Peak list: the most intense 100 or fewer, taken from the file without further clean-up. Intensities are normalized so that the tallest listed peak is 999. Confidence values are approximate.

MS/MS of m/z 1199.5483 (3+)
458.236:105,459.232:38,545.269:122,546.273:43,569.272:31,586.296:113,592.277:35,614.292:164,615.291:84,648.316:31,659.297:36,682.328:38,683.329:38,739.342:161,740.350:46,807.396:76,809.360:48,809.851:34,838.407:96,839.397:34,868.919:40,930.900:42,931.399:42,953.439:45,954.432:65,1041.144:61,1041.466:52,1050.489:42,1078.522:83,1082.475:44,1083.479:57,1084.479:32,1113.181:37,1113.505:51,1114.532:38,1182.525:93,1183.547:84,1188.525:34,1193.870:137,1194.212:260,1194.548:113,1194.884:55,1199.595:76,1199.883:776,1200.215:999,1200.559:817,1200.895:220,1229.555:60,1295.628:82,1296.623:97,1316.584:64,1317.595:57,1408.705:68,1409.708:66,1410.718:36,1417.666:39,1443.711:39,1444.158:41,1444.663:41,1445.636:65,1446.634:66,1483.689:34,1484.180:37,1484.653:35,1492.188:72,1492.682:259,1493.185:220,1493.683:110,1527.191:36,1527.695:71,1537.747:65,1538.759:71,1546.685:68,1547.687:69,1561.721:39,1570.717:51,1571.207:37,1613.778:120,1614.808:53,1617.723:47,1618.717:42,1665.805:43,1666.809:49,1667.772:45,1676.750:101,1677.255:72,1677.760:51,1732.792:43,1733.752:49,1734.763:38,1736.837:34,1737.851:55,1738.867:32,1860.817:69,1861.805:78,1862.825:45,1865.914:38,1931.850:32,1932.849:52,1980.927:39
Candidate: FLSEHPGGEEVLLEQAGADATESFEDVGHSPDAR
ID confidence: secure
Chemical formula: C154H230N42O58
Calculated monoisotopic mass: 3595.6339 Da
Intensity explained: 41%
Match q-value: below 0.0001
Source protein: Cytochrome b5 type B (LOC113836502, A0A8C2LQD7)
Position in protein: 51-84
Observed mass: 3595.623 Da
Residues the ladder does not order: F1-H5, P6-E9, G17-D19, P31-R34
Peaks accounted for:
ion	m/z
p-17(3+) 13C	1194.212
b5	614.292
y7	739.342
p-17(3+)	1193.870
y5	545.269
p-17(3+) 13C2	1194.548
a5	586.296
y4	458.236
b12 13C	1296.623
y8	838.407
b11	1182.525
b5 13C	615.291
b12	1295.628
y18 13C	1861.805
y29(2+)	1492.188
b14 13C	1538.759
y18	1860.817
y14 13C	1547.687
y14	1546.685
b13	1408.705
y13 13C	1446.634
b13 13C	1409.708
y13	1445.636
b14	1537.747
b9	954.432
y12	1316.584
y11	1229.555
y12 13C	1317.595
b10	1083.479
b16 13C	1737.851
p-17(3+) 13C3	1194.884
y19 13C	1932.849
b15 13C	1666.809
y15(2+)	809.360
y15	1617.723
y7 13C	740.350
y9	953.439
y10	1082.475
y5 13C	546.273
b15	1665.805
y15 13C	1618.717
y18(2+) 13C	931.399
y18(2+)	930.900
b16(2+)	868.919
b30-17(2+)	1561.721
b4-18	459.232
y6	682.328
y29-17(2+) 13C	1484.180
b13 13C2	1410.718
y29-17(2+)	1483.689
b16	1736.837
b16 13C2	1738.867
y19	1931.850
b10 13C	1084.479
b12(2+)	648.316

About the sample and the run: The origin of the sample is Cricetulus griseus. The sample: strain: CHO-K1 (monoclonal antibody producing); material: cells; medium: SFM-II; treatment: 37 °C (no shift). Digestion was done with trypsin. Instrument used: Orbitrap Eclipse. Fragmentation used: HCD.